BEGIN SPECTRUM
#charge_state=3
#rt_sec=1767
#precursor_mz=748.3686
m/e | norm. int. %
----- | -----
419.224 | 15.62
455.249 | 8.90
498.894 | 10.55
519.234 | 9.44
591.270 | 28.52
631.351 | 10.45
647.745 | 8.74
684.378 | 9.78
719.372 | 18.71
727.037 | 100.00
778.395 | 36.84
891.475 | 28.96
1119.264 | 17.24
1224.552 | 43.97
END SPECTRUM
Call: VIRDFM(ox)IQGGDFEKGN(deam)GTGGK (prob. 90%)
Elemental formula: C96H151N27O33S | Mass error: +6.7 ppm | Cleavages seen: 7 of 20 | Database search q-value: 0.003 | Organism: Arabidopsis thaliana | Precursor neutral mass: 2242.084 Da
Peak labels: 419.224: y5, 591.270: y7, 719.372: y8, 1224.552: y13, 631.351: b5, 778.395: b6, 891.475: b7

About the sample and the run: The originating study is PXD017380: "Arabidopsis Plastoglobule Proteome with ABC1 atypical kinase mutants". The sample was taken from Arabidopsis thaliana. Sample conditions: strain: Col-0; time: 2.5 weeks growth; medium: soil, 16 hour photoperiod. The sample was digested using trypsin. Mass spectrometer used: Q Exactive.